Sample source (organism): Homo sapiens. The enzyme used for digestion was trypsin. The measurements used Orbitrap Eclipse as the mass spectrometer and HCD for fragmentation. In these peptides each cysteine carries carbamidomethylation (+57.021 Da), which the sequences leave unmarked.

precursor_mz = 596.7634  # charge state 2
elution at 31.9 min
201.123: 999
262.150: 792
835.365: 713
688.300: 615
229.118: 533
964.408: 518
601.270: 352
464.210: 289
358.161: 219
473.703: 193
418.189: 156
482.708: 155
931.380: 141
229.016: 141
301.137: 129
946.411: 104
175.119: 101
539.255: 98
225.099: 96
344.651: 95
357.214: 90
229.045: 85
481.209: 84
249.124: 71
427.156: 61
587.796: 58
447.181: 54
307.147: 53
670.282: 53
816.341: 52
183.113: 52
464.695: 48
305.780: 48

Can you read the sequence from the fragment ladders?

Charge 2+ and m/z 596.7634 put the neutral mass of the precursor at 1191.512 Da.

y series from the C-terminal end, starting value H2O + H+ (19.018):
y1 175.119: +156.101 = R
y2 262.150: +87.031 = S
y4 464.210: +202.060 = a gap that may be A + M, or D + S (this step gives no order)
y5 601.270: +137.060 = H
y6 688.300: +87.030 = S
y7 835.365: +147.065 = F
y8 964.408: +129.043 = E
From the last y ion to the whole peptide (MH+): 228.11 = a gap that may be D + L/I, or E + V, or M + P (this step gives no order)

b series, N-terminal residue first, counted from a proton (1.007):
b2 229.118: +228.111 = a gap that may be D + L/I, or E + V, or M + P (this step gives no order)
b3 358.161: +129.043 = E
b(n) 816.341: +458.180 = an open gap
b(n) 931.380: +115.039 = D
Last b ion to MH+ minus water: 243.13 = a gap that may be D + K, or R + S (this step gives no order)

From b 816.341, y 464.210 and the neutral mass: 87.02 = S

Result: [228.111 Da]EFSHSDSR, incomplete where a mass is shown.

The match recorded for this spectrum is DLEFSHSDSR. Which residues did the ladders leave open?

228.111 Da is DL, whose residues add up to 228.111.
The peptide's calculated mass is 1191.516 Da.

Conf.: 99%
Peak annotations: y1 175.119 | a2 201.123 | int. SH 225.099 | b2 229.118 | y2 262.150 | y5++ 301.137 | y6++ 344.651 | b3 358.161 | y7++ 418.189 | int. SHSD 427.156 | y4-NH3 447.181 | y4 464.210 | y8-H2O++ 473.703 | y8++ 482.708 | y9++ 539.255 | y5 601.270 | y6-H2O 670.282 | y6 688.300 | b7 816.341 | y7 835.365 | b8 931.380 | y8-H2O 946.411 | y8 964.408